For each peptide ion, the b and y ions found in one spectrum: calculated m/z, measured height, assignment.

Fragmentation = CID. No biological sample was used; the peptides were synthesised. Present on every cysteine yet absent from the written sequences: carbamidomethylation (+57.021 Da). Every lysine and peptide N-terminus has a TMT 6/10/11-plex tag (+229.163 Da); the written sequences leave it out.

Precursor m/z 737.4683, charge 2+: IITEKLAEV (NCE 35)
  343.254  160 "b1"
  456.338  80 "b2"
  522.347  260 "b5++"
  557.386  40 "b3"
  566.345  30 "y8++"
  578.889  430 "b6++"
  614.407  699 "b7++"
  678.929  999 "b8++"
  686.429  80 "b4"
  788.508  70 "y5"
  917.551  30 "y6"
  1018.598  80 "y7"
  1131.682  80 "y8"

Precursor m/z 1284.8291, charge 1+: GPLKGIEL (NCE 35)
  497.328  50 "b3"
  788.508  110 "y5"
  854.586  689 "b4"
  901.592  10 "y6"
  911.608  440 "b5"
  998.645  390 "y7"
  1024.692  599 "b6"
  1153.734  999 "b7"

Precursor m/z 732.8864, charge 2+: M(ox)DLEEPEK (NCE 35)
  376.276  360 "y1"
  377.206  130 "b1"
  487.274  10 "y6++"
  492.233  220 "b2"
  505.318  20 "y2"
  602.371  999 "y3"
  605.317  80 "b3"
  731.414  80 "y4"
  734.359  80 "b4"
  860.456  190 "y5"
  863.402  450 "b5"
  973.540  659 "y6"
  1088.567  150 "y7"
  1089.497  200 "b7"

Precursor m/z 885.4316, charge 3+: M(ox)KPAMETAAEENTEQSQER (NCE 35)
  367.735  100 "b2++"
  432.220  100 "y3"
  519.252  400 "y4"
  560.747  200 "y9++"
  581.822  400 "b6++"
  632.346  500 "b7++"
  647.311  400 "y5"
  667.864  500 "b8++"
  703.383  599 "b9++"
  734.464  300 "b2"
  746.829  200 "y13++"
  767.904  799 "b10++"
  776.353  400 "y6"
  811.350  300 "y14++"
  831.516  400 "b3"
  832.425  799 "b11++"
  877.401  999 "y7"
  939.971  300 "b13++"
  991.444  599 "y8"
  1004.492  500 "b14++"
  1068.521  400 "b15++"
  1120.487  500 "y9"
  1139.545  200 "y18++"
  1240.588  400 "b18++"
  1249.529  899 "y10"
  1320.566  500 "y11"
  1391.603  300 "y12"
  1492.651  200 "y13"

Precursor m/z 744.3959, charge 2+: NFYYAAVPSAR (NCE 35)
  344.213  350 "b1"
  417.727  130 "y8++"
  430.241  619 "y4"
  491.282  360 "b2"
  499.259  20 "y9++"
  529.309  300 "y5"
  572.793  40 "y10++"
  600.346  290 "y6"
  654.345  539 "b3"
  671.383  330 "y7"
  817.408  340 "b4"
  834.447  460 "y8"
  888.445  210 "b5"
  959.482  799 "b6"
  997.510  659 "y9"
  1058.551  999 "b7"
  1144.579  330 "y10"
  1242.636  20 "b9"
  1313.673  200 "b10"

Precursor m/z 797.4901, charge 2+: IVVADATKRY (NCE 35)
  338.182  10 "y2"
  343.254  170 "b1"
  434.266  120 "y5++"
  442.323  220 "b2"
  527.298  10 "y7++"
  541.391  160 "b3"
  576.832  20 "y8++"
  612.428  250 "b4"
  626.367  40 "y9++"
  628.903  60 "b8++"
  695.440  30 "y3"
  706.953  529 "b9++"
  727.455  789 "b5"
  867.525  999 "y5"
  899.540  30 "b7"
  982.552  120 "y6"
  1053.589  150 "y7"
  1152.657  180 "y8"
  1251.726  280 "y9"
  1256.798  40 "b8"

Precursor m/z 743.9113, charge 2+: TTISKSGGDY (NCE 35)
  331.218  20 "b1"
  432.266  30 "b2"
  495.323  60 "b5++"
  538.839  30 "b6++"
  545.350  40 "b3"
  567.350  40 "b7++"
  595.861  30 "b8++"
  632.382  20 "b4"
  653.374  999 "b9++"
  855.441  20 "y6"
  942.473  80 "y7"
  1055.557  30 "y8"
  1156.605  50 "y9"

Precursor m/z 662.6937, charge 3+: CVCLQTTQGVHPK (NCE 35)
  305.697  97 "y3++"
  376.276  195 "y1"
  383.742  49 "y5++"
  447.772  24 "y6++"
  473.328  999 "y2"
  489.269  49 "b2"
  498.295  49 "y7++"
  548.819  73 "y8++"
  610.387  268 "y3"
  612.849  97 "y9++"
  649.300  122 "b3"
  709.456  49 "y4"
  749.406  49 "y11++"
  757.376  634 "b11++"
  762.384  73 "b4"
  766.477  122 "y5"
  805.903  122 "b12++"
  890.443  122 "b5"
  894.536  49 "y6"
  991.490  49 "b6"
  1092.538  73 "b7"
  1277.618  24 "b9"
  1376.686  122 "b10"

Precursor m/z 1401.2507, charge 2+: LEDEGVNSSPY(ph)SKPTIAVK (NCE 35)
  472.297  150 "b2"
  475.344  150 "y2"
  546.381  410 "y3"
  587.324  919 "b3"
  659.465  110 "y4"
  716.366  330 "b4"
  760.513  30 "y5"
  772.946  30 "y9++"
  773.388  220 "b5"
  821.473  80 "y10++"
  857.566  999 "y6"
  864.989  20 "y11++"
  872.456  390 "b6"
  908.505  20 "y12++"
  965.526  70 "y13++"
  972.971  30 "b13++"
  986.499  589 "b7"
  1015.060  30 "y14++"
  1021.498  20 "b14++"
  1043.571  140 "y15++"
  1072.022  40 "b15++"
  1073.531  290 "b8"
  1108.092  70 "y16++"
  1128.564  80 "b16++"
  1160.563  569 "b9"
  1164.082  270 "b17++"
  1165.606  220 "y17++"
  1213.616  280 "b18++"
  1214.824  280 "y7"
  1230.127  60 "y18++"
  1257.616  40 "b10"
  1301.856  220 "y8"
  1500.646  70 "b11"
  1544.885  180 "y9"
  1587.678  40 "b12"
  1641.938  669 "y10"
  1728.970  200 "y11"
  1816.002  160 "y12"
  1930.045  160 "y13"
  1944.936  280 "b13"

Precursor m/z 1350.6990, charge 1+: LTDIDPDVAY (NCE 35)
  444.302  20 "b2"
  559.329  190 "b3"
  672.413  80 "b4"
  787.440  999 "b5"
  999.520  300 "b7"
  1098.588  210 "b8"
  1169.625  260 "b9"

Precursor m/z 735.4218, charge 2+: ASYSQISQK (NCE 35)
  301.207  310 "b1"
  376.276  519 "y1"
  388.239  290 "b2"
  416.758  20 "y5++"
  460.274  30 "y6++"
  504.334  360 "y2"
  551.303  360 "b3"
  585.322  20 "y8++"
  591.366  999 "y3"
  638.335  300 "b4"
  704.450  629 "y4"
  766.393  629 "b5"
  832.509  250 "y5"
  879.477  589 "b6"
  919.541  559 "y6"
  966.509  280 "b7"
  1082.604  220 "y7"
  1094.568  190 "b8"
  1169.636  460 "y8"

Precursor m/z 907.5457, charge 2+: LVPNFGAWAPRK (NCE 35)
  343.254  300 "b1"
  376.276  80 "y1"
  442.323  480 "b2"
  532.377  10 "y2"
  581.340  10 "y8++"
  629.430  120 "y3"
  638.362  20 "y9++"
  653.418  20 "b4"
  686.888  240 "y10++"
  700.467  60 "y4"
  719.911  60 "b11++"
  736.422  90 "y11++"
  800.487  80 "b5"
  857.508  220 "b6"
  886.546  160 "y5"
  928.545  40 "b7"
  957.583  20 "y6"
  1014.605  110 "y7"
  1114.625  40 "b8"
  1161.673  50 "y8"
  1185.662  100 "b9"
  1275.716  30 "y9"
  1372.769  999 "y10"
  1438.816  60 "b11"
  1471.837  170 "y11"